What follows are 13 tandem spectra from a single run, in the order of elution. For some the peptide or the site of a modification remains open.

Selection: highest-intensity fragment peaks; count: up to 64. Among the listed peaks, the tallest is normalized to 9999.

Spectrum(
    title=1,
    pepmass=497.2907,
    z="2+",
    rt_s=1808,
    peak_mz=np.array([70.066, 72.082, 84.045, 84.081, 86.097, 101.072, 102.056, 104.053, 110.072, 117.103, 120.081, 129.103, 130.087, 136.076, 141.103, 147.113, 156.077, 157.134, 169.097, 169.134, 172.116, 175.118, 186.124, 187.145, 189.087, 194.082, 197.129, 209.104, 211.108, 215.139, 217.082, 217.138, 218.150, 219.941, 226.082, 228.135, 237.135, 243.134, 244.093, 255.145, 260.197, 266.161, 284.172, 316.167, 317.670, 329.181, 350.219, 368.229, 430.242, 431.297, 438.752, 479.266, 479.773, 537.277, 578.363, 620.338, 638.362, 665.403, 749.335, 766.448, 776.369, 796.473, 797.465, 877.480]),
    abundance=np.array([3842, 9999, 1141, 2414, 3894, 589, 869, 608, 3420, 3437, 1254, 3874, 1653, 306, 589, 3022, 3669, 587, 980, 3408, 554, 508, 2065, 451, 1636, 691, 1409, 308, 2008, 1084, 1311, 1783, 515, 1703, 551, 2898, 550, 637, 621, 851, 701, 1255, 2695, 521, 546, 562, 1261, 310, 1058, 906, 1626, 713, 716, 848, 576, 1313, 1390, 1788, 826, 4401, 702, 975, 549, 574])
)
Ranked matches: {"VQTSFK[+57.0215]VK": "75%"}
What each peak is: [(147.11, "y1"), (431.30, "y3"), (578.36, "y4"), (665.40, "y5"), (766.45, "y6"), (228.14, "b2"), (329.18, "b3"), (129.10, "y1-H2O"), (130.09, "y1-NH3"), (877.48, "y7-NH3"), (438.75, "y7-H2O 2+"), (211.11, "b2-NH3"), (72.08, "imm V"), (84.05, "imm Q-NH3"), (84.08, "imm K-NH3"), (101.07, "imm Q"), (120.08, "imm F")]

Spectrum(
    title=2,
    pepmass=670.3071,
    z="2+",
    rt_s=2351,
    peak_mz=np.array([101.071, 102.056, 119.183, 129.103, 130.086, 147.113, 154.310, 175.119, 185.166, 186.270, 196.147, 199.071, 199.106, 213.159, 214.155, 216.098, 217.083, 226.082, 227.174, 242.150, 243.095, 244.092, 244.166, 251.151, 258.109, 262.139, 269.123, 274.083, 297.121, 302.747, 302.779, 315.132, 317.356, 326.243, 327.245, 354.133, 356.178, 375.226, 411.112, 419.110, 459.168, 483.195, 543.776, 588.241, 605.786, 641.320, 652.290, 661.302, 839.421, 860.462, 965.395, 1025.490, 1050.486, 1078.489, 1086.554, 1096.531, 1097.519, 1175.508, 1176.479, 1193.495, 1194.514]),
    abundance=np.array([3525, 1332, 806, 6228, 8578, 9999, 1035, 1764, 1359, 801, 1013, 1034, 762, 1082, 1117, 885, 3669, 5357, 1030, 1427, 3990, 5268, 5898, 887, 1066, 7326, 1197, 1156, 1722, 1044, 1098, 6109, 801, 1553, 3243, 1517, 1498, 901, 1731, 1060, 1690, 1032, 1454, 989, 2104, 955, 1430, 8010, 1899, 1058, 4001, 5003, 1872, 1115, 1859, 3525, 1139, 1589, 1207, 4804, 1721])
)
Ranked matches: {"ENAGEASVANLDK plus a sodium ion in place of a proton (+21.982 Da), site not determined": "90%"}
Species: Drosophila melanogaster
What each peak is: [(147.11, "y1"), (262.14, "y2"), (375.23, "y3"), (1025.49, "y10"), (1096.53, "y11"), (605.79, "y12 2+"), (244.09, "b2"), (315.13, "b3"), (965.40, "b10"), (1078.49, "b11"), (1193.50, "b12"), (129.10, "y1-H2O"), (130.09, "y1-NH3"), (226.08, "b2-H2O"), (297.12, "b3-H2O"), (1175.51, "b12-H2O"), (1176.48, "b12-NH3"), (102.06, "a1"), (216.10, "a2"), (1050.49, "a11"), (661.30, "precursor-H2O 2+")]

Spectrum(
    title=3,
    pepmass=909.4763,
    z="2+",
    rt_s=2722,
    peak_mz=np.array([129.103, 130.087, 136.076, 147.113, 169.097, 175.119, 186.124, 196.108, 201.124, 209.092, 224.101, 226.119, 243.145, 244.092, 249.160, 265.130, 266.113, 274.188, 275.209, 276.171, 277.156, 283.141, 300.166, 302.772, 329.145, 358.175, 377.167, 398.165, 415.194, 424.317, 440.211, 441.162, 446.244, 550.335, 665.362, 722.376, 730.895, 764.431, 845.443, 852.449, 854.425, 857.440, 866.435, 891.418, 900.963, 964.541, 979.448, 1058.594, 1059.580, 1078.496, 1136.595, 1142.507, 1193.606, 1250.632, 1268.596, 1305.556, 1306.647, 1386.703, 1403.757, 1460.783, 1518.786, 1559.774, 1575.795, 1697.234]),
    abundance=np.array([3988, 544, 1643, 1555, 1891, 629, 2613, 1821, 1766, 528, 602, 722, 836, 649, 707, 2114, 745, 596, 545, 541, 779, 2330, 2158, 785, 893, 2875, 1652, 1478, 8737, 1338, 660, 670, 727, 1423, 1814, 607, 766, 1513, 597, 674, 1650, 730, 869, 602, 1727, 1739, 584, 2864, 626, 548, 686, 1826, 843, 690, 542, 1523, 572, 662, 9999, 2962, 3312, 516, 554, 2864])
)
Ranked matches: {"NK[+57.0215]DPLNDTVVDQFKK": "70%"}
What each peak is: [(147.11, "y1"), (275.21, "y2"), (550.34, "y4"), (665.36, "y5"), (764.43, "y6"), (964.54, "y8"), (1193.61, "y10"), (1403.76, "y12"), (1518.79, "y13"), (852.45, "y14 2+"), (300.17, "b2"), (415.19, "b3"), (1268.60, "b11"), (129.10, "y1-H2O"), (130.09, "y1-NH3"), (283.14, "b2-NH3"), (398.17, "b3-NH3"), (900.96, "precursor-NH3 2+"), (201.12, "internal TV"), (244.09, "internal DQ"), (276.17, "internal FK"), (440.21, "internal DPLN")]

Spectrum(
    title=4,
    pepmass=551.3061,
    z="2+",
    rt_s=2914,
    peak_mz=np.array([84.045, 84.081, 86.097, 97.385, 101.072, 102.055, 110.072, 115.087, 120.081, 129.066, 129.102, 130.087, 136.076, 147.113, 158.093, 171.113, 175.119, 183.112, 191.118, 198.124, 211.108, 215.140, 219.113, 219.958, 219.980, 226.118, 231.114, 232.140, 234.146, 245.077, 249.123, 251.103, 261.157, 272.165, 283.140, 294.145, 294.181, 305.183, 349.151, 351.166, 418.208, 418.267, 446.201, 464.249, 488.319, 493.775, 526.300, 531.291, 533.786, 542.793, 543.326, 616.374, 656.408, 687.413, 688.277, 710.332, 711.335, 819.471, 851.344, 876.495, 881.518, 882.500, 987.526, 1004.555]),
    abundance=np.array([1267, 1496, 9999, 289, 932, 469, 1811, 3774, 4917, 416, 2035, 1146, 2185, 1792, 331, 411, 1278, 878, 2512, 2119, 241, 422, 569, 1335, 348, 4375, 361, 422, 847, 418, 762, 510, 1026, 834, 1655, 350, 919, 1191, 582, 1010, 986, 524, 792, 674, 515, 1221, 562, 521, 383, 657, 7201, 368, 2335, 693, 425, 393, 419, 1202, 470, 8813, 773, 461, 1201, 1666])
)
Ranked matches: {"PQGYLPTLGR": "99%"}
Molecular formula: C50H80N14O14 | Species: Drosophila melanogaster
What each peak is: [(175.12, "y1"), (232.14, "y2"), (543.33, "y5"), (272.17, "y5 2+"), (656.41, "y6"), (819.47, "y7"), (876.50, "y8"), (1004.56, "y9"), (226.12, "b2"), (283.14, "b3"), (446.20, "b4"), (158.09, "y1-NH3"), (526.30, "y5-NH3"), (987.53, "y9-NH3"), (493.78, "y9-H2O 2+"), (198.12, "a2"), (418.21, "a4"), (542.79, "precursor-NH3 2+"), (171.11, "internal LG"), (215.14, "internal TL"), (349.15, "internal QGY"), (84.05, "imm Q-NH3"), (86.10, "imm L/I"), (101.07, "imm Q"), (136.08, "imm Y")]

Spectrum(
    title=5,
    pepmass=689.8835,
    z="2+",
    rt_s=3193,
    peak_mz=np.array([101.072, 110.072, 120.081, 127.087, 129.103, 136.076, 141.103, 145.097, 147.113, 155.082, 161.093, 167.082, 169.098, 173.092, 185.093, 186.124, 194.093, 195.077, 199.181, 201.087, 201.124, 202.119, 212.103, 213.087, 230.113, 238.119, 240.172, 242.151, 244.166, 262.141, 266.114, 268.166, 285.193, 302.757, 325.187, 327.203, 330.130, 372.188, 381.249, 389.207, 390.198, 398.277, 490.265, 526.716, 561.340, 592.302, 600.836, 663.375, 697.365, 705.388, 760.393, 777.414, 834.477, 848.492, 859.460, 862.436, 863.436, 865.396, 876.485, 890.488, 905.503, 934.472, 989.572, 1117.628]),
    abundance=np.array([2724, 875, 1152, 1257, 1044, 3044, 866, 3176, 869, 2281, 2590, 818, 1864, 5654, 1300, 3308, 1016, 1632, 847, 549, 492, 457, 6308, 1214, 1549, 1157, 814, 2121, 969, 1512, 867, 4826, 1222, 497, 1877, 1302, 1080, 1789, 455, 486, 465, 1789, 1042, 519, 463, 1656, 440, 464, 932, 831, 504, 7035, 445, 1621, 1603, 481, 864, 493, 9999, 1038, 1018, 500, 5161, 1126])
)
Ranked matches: {"VK[+57.0215]LYTDVIQTAA": "50%", "[+57.0215]-VKLYTDVIQTAA": "25%"}
Localization is not certain.
What each peak is, assuming the first: [(161.09, "y2"), (262.14, "y3"), (390.20, "y4"), (285.19, "b2"), (398.28, "b3"), (561.34, "b4"), (777.41, "b6"), (389.21, "b6 2+"), (876.49, "b7"), (989.57, "b8"), (1117.63, "b9"), (372.19, "y4-H2O"), (268.17, "b2-NH3"), (381.25, "b3-NH3"), (760.39, "b6-NH3"), (859.46, "b7-NH3"), (600.84, "b10-H2O 2+"), (848.49, "a7"), (145.10, "internal TA-CO"), (155.08, "internal TA-H2O"), (173.09, "internal TA"), (202.12, "internal QT-CO"), (212.10, "internal QT-H2O"), (230.11, "internal QT"), (242.15, "internal IQ"), (101.07, "imm Q"), (136.08, "imm Y")]

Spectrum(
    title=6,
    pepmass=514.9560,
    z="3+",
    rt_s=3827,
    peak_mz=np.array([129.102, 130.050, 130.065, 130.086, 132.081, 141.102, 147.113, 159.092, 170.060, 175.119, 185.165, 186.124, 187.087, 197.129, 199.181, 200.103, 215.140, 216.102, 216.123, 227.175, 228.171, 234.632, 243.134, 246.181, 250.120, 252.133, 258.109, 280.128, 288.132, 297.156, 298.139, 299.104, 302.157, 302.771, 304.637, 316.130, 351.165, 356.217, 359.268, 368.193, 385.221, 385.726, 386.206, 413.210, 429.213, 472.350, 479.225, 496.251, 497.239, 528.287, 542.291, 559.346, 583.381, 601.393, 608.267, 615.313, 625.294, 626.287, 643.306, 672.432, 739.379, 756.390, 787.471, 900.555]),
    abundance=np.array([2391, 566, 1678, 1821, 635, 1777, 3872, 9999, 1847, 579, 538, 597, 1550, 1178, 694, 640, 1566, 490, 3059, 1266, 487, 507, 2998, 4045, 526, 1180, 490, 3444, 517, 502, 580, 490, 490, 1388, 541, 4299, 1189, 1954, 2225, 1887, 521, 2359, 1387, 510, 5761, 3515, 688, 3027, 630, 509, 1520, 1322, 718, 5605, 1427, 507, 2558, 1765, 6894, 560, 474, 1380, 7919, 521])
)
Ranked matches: {"EK[+57.0215]AQELWELIVK": "50%", "[+57.0215]-EKAQELWELIVK": "20%"}
Localization is not certain.
What each peak is, assuming the first: [(147.11, "y1"), (246.18, "y2"), (359.27, "y3"), (472.35, "y4"), (601.39, "y5"), (787.47, "y6"), (900.56, "y7"), (386.21, "b3"), (643.31, "b5"), (756.39, "b6"), (129.10, "y1-H2O"), (130.09, "y1-NH3"), (228.17, "y2-H2O"), (583.38, "y5-H2O"), (385.73, "y6-NH3 2+"), (297.16, "b2-H2O"), (298.14, "b2-NH3"), (368.19, "b3-H2O"), (496.25, "b4-H2O"), (497.24, "b4-NH3"), (625.29, "b5-H2O"), (615.31, "a5"), (199.18, "internal LI-CO"), (200.10, "internal AQ"), (215.14, "internal EL-CO"), (227.18, "internal LI"), (243.13, "internal EL"), (258.11, "internal QE"), (288.13, "internal WE-CO"), (316.13, "internal WE"), (356.22, "internal ELI"), (385.22, "internal K[+57.0215]AQ"), (429.21, "internal ELW"), (159.09, "imm W")]

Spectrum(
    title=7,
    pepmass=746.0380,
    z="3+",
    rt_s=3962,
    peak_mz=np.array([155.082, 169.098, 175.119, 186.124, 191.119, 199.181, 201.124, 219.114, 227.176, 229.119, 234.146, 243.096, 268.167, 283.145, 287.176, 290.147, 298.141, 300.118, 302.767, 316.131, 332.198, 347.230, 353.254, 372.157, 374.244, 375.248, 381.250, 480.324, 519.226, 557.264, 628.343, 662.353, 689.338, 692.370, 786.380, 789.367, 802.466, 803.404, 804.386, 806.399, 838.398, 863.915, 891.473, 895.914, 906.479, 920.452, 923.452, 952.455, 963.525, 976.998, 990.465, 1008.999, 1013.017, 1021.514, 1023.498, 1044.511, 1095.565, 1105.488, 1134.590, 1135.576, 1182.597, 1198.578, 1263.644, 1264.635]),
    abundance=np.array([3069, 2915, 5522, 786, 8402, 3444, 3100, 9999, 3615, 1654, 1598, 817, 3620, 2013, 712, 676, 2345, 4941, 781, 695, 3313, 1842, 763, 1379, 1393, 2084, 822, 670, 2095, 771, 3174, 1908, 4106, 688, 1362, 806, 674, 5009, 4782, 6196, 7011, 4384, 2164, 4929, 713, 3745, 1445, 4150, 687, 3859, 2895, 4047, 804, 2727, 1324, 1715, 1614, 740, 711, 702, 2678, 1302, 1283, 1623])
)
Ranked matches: {"FALLDVRPAM[+15.9949]DSVDNVWDR picked at isotope +1": "99%"}
Molecular formula: C98H151N27O31S | Species: Drosophila melanogaster
What each peak is: [(175.12, "y1"), (290.15, "y2"), (689.34, "y5"), (990.47, "y8"), (1105.49, "y9"), (838.40, "y14 2+"), (895.91, "y15 2+"), (952.46, "y16 2+"), (1009.00, "y17 2+"), (1044.51, "y18 2+"), (219.11, "b2"), (332.20, "b3"), (806.40, "y14-CH4SO 2+"), (863.92, "y15-CH4SO 2+"), (920.45, "y16-CH4SO 2+"), (977.00, "y17-CH4SO 2+"), (191.12, "a2"), (316.13, "internal PAM[+15.9949]")]

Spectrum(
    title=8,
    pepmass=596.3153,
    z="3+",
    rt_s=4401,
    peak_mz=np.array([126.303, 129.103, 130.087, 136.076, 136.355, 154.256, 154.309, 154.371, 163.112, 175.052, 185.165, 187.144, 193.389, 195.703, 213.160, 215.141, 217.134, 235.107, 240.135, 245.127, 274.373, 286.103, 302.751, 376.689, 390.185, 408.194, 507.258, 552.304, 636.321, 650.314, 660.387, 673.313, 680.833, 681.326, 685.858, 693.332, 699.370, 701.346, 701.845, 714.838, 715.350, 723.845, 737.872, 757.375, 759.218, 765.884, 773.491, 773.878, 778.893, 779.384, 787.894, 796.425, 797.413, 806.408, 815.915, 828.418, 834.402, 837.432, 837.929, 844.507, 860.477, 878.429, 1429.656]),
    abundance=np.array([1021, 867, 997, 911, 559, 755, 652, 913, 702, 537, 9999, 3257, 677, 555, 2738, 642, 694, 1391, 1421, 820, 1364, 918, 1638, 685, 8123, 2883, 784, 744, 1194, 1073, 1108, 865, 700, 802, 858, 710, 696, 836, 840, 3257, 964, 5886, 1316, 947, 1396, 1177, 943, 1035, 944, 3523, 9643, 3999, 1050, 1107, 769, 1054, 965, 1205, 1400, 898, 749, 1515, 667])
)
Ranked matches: {"LVTLNAEVIPFYLEK plus a calcium ion in place of two protons (+37.947 Da), site not determined": "90%"}
Species: Drosophila melanogaster
What each peak is: [(552.30, "y4"), (699.37, "y5"), (796.43, "y6"), (680.83, "y11 2+"), (787.89, "y13 2+"), (837.43, "y14 2+"), (213.16, "b2"), (878.43, "b8"), (129.10, "y1-H2O"), (130.09, "y1-NH3"), (778.89, "y13-H2O 2+"), (828.42, "y14-H2O 2+"), (185.17, "a2"), (408.19, "internal PFY"), (136.08, "imm Y"), (837.93, "y14 2+ 13C")]

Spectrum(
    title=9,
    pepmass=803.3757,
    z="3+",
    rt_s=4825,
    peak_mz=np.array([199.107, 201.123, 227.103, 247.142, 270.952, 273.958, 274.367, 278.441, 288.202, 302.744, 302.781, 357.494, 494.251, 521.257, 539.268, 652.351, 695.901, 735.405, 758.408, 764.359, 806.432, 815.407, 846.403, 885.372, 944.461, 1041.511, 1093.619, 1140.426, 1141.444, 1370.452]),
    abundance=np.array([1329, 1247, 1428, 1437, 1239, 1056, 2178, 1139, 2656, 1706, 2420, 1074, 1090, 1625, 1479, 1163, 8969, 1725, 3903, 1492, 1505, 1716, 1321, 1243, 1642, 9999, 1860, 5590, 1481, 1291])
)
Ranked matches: {"VFIM[+15.9949]DNC[+57.0215]EDLIPEYLNFMK picked at isotope +1": "90%"}
Molecular formula: C108H163N23O33S3 | Species: Drosophila melanogaster
What each peak is: [(539.27, "y4"), (652.35, "y5"), (815.41, "y6"), (944.46, "y7"), (1041.51, "y8"), (521.26, "y8 2+"), (247.14, "b2"), (1140.43, "b9"), (764.36, "internal PEYLNF")]

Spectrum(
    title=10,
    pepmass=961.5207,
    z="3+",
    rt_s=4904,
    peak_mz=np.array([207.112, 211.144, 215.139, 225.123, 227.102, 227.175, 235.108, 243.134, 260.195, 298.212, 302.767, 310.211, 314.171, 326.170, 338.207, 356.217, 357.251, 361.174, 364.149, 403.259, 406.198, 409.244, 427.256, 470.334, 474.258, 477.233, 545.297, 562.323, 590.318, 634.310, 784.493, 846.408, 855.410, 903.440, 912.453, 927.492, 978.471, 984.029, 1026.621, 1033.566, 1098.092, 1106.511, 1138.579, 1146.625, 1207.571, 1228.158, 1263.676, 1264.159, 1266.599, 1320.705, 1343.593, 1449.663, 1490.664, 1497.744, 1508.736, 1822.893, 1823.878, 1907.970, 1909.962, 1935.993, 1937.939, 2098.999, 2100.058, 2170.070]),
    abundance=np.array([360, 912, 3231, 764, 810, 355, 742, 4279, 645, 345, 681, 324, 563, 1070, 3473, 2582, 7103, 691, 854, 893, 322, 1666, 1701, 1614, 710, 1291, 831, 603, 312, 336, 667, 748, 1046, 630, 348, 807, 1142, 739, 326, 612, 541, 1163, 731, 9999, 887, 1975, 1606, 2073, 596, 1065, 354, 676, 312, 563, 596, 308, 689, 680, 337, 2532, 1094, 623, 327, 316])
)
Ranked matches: {"ELLAYPEVIPRDEMAQLENSLLPLK picked at isotope +1": "99%"}
Molecular formula: C130H213N31O40S | Species: Drosophila melanogaster
What each peak is: [(260.20, "y2"), (357.25, "y3"), (470.33, "y4"), (784.49, "y7"), (1026.62, "y9"), (927.49, "y16 2+"), (984.03, "y17 2+"), (1033.57, "y18 2+"), (1098.09, "y19 2+"), (1146.63, "y20 2+"), (1228.16, "y21 2+"), (1263.68, "y22 2+"), (243.13, "b2"), (356.22, "b3"), (427.26, "b4"), (590.32, "b5"), (225.12, "b2-H2O"), (338.21, "b3-H2O"), (409.24, "b4-H2O"), (215.14, "a2"), (562.32, "a5"), (207.11, "internal AY-CO"), (211.14, "internal IP"), (227.10, "internal PE"), (227.18, "internal LL"), (235.11, "internal AY"), (298.21, "internal LLA"), (310.21, "internal VIP"), (326.17, "internal PEV")]

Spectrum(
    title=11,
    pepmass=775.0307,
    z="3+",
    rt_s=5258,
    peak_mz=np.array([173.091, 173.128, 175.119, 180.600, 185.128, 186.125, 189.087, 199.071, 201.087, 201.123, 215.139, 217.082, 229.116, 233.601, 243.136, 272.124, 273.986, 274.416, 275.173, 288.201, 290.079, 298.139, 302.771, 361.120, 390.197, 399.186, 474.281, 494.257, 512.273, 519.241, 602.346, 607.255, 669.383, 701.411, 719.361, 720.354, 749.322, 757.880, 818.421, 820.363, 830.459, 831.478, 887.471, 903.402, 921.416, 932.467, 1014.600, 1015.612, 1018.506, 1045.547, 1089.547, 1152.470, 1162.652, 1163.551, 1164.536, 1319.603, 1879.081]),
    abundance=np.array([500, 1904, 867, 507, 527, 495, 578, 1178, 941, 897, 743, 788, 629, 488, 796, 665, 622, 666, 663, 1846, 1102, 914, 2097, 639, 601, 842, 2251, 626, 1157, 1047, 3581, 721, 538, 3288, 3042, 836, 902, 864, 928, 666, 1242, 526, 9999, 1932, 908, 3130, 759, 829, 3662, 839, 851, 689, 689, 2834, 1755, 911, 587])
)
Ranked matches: {"DTVTLAC[+57.0215]EIDDAMGEVQWLR picked at isotope +1": "99%"}
Molecular formula: C98H156N26O35S2
What each peak is: [(175.12, "y1"), (288.20, "y2"), (474.28, "y3"), (602.35, "y4"), (701.41, "y5"), (830.46, "y6"), (887.47, "y7"), (1018.51, "y8"), (1089.55, "y9"), (1319.60, "y11"), (217.08, "b2"), (199.07, "b2-H2O"), (298.14, "b3-H2O"), (399.19, "b4-H2O"), (512.27, "b5-H2O"), (189.09, "a2"), (173.13, "internal TV-CO"), (185.13, "internal LA"), (201.12, "internal TV"), (215.14, "internal TL"), (229.12, "internal ID"), (243.14, "internal EI"), (290.08, "internal C[+57.0215]E"), (361.12, "internal AC[+57.0215]E")]

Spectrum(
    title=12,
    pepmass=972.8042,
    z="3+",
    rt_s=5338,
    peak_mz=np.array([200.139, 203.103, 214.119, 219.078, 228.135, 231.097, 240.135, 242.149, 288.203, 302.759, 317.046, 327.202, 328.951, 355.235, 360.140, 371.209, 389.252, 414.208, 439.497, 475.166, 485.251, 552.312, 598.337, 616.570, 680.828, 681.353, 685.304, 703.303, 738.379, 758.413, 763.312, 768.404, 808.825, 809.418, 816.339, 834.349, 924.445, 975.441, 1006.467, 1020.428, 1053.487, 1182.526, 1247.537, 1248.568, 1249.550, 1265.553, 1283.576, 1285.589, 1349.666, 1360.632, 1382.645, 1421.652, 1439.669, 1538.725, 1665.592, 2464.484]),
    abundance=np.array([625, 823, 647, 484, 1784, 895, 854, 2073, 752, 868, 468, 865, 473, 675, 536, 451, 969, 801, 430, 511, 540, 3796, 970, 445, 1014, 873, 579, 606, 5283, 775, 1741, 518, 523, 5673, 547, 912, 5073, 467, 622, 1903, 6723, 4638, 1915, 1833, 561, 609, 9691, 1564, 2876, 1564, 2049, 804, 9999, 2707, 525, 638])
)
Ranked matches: {"MSMQDGIAW[+15.9949]LNLVGVTEEDAGEYTLR picked at isotope +2": "85%", "MSM[+15.9949]QDGIAWLNLVGVTEEDAGEYTLR picked at isotope +2": "5%"}
Localization is not certain.
Molecular formula: C125H196N32O44S2 | Species: Drosophila melanogaster
What each peak is, assuming the first: [(288.20, "y2"), (389.25, "y3"), (552.31, "y4"), (681.35, "y5"), (738.38, "y6"), (809.42, "y7"), (924.45, "y8"), (1053.49, "y9"), (1182.53, "y10"), (1283.58, "y11"), (1382.65, "y12"), (1439.67, "y13"), (1538.73, "y14"), (219.08, "b2"), (763.31, "b7"), (834.35, "b8"), (1265.55, "y11-H2O"), (1421.65, "y13-H2O"), (816.34, "b8-H2O"), (200.14, "internal LN-CO"), (203.10, "internal TE-CO"), (228.14, "internal LN"), (231.10, "internal TE"), (242.15, "internal GIA"), (327.20, "internal NLV"), (360.14, "internal TEE"), (475.17, "internal TEED")]

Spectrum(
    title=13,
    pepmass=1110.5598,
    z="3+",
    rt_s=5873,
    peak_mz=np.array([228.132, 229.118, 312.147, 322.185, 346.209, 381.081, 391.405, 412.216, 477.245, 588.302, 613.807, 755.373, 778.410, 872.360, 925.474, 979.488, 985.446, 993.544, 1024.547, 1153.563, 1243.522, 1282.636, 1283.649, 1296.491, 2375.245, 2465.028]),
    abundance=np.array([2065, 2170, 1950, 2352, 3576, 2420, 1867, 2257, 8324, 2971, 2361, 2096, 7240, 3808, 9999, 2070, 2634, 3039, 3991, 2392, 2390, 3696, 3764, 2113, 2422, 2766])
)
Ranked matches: {"QYLDLTTILPSNLSEEDIEEVFSTIMAQK picked at isotope +2": "55%"}
What each peak is: [(346.21, "y3"), (477.25, "y4"), (778.41, "y7"), (925.47, "y8"), (1024.55, "y9"), (1282.64, "y11"), (228.13, "internal NL"), (229.12, "internal LD"), (412.22, "internal LPSN"), (1283.65, "y11 13C")]

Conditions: Sample organism: Drosophila melanogaster. Conditions of this sample: material: flight muscle. Enzyme: trypsin. Setup: Q Exactive HF, HCD.